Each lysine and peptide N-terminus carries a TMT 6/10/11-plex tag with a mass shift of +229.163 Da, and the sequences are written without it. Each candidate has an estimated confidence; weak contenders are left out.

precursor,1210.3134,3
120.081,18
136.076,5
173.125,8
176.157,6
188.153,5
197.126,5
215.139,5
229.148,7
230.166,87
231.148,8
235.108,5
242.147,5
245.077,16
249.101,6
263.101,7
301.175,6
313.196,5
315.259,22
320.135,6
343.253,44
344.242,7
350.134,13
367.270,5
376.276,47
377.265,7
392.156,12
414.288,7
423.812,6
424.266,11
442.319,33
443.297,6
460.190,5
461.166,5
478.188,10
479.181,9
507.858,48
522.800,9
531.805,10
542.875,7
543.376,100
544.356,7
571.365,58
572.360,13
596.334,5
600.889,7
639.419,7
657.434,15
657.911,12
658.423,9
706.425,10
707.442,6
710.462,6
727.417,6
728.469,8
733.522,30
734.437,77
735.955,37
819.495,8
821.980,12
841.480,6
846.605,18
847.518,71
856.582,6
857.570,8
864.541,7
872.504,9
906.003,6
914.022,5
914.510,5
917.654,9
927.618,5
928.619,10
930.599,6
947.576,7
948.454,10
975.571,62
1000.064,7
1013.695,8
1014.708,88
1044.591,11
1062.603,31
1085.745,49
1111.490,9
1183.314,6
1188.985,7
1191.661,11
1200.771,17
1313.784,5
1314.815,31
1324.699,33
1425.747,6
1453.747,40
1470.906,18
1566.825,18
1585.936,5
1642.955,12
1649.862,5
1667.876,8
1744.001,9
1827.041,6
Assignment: IVEYLQSFDEITAM[Oxidation]TGDGVNDAPALKK (prob. 99%)
Mods: oxidation on M14
Intensity explained: 65%
Backbone bonds with an ion: 23 of 26
From protein: Calcium-transporting ATPase (ATP2A1, A0A5F5PZQ9)
Position in protein: 686-712
Taxon: Equus caballus
Order not shown by the fragments: Y4-L5, F8-D9, A13-M14
Peaks accounted for:
y1 376.276
y2++ 367.270
y3++ 423.812
y4 917.654
y5 1014.708
y5++ 507.858
y6 1085.745
y6++ 543.376
y7 1200.771
y7++ 600.889
y8 1314.815
y8++ 657.911
y9++ 707.442
y10 1470.906
y10++ 735.955
y11 1585.936
y12 1642.955
y12++ 821.980
y13 1744.001
y13++ 872.504
b1 343.253
b2 442.319
b3 571.365
b5 847.518
b6 975.571
b7 1062.603
b9 1324.699
b10 1453.747
b11 1566.825
b12 1667.876
y14-CH4SO 1827.041
b7-H2O 1044.591
b8-H2O 1191.661
b12-H2O 1649.862
a1 315.259
a6 947.576
a10 1425.747
precursor-CH4SO+++ 1188.985
int(IT-H2O) 197.126
int(IT) 215.139
int(SF) 235.108
int(DE) 245.077
int(FD) 263.101
int(SFD) 350.134
imm(F) 120.081
imm(Y) 136.076

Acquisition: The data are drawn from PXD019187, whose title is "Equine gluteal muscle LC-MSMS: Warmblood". Biological source: Equus caballus. Recorded for this sample: strain: Warmblood; material: gluteus medius muscle; mixed groups: myofibrillar myopathy and control horses in one TMT10 set; extract: RIPA buffer protein extract, tryptic peptides. The digest was prepared with trypsin. Data were collected on Q Exactive HF.